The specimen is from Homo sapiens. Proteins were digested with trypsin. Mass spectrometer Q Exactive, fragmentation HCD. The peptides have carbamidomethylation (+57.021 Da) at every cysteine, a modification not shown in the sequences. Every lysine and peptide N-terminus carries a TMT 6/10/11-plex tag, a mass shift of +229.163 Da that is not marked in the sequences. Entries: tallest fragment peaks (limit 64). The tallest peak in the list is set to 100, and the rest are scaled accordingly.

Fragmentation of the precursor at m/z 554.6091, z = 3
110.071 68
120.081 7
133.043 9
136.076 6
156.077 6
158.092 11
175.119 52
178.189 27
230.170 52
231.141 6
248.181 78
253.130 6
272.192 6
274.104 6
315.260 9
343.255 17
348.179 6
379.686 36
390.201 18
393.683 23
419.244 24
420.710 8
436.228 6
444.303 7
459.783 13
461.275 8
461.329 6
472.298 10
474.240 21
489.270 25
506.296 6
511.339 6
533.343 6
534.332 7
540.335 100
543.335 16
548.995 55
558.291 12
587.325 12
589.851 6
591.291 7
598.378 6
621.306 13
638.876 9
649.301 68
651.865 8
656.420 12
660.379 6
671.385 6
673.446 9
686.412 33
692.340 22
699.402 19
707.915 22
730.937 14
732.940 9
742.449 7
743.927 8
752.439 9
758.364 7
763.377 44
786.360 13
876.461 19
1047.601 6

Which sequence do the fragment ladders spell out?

The neutral mass calculated from the precursor m/z 554.6091 and charge 3+ is 1660.805 Da.

y ions: C-terminus first, starting mass water plus a proton (19.018):
y1 175.119: +156.101 = R
y3 419.244: +244.125 = tentatively F + P, or L/I + M, order unknown
y5 591.291: +172.047 = tentatively D + G, order unknown
y6 692.340: +101.049 = T
y7 763.377: +71.037 = A
y8 876.461: +113.084 = L/I
From the last y ion to the whole peptide (MH+): 785.35 = residues not identified by this step

b ions in order from the N-terminus, measured from a proton (1.007):
b1 390.201: +389.194 = C(+57.02) with the terminal +229.16
b2 489.270: +99.069 = V
b3 649.301: +160.031 = C(+57.02)
b4 786.360: +137.059 = H

Result: CVCHLAT[172.047 Da][244.125 Da]R, incomplete where a mass is shown. Each L may be isoleucine.

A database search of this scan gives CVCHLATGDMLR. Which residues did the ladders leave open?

Gap 172.047 -> GD (172.048)
Gap 244.125 -> ML (244.125)
Peptide mass: 1660.805 Da (calculated).

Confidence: very high, 99%
Peak labels: 175.119: y1 | 419.244: y3 | 591.291: y5 | 692.340: y6 | 763.377: y7 | 876.461: y8 | 390.201: b1 | 489.270: b2 | 649.301: b3 | 786.360: b4 | 393.683: b4++ | 158.092: y1-NH3 | 461.275: a2 | 621.306: a3 | 758.364: a4 | 274.104: internal-TGD | 110.071: imm. H | 133.043: imm. C(cam) | 230.170: whole tag